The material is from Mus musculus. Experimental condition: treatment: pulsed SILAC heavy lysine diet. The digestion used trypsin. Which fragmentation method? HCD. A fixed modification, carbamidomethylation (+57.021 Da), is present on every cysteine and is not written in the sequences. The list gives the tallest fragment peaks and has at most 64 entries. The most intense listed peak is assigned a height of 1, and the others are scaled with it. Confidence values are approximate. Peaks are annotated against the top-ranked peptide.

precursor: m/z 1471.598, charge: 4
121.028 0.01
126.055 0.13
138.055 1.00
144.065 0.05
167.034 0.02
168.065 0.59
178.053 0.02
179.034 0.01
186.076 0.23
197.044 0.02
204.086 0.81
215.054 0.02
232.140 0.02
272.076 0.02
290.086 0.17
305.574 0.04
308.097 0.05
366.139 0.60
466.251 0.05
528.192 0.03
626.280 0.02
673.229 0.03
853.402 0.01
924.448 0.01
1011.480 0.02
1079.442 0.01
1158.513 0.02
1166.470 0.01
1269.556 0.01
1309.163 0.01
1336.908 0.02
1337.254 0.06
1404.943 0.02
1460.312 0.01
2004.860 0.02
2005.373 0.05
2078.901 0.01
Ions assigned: no ion series assigned
Candidate peptides: no peptide assigned
Measured neutral mass: 5882.363 Da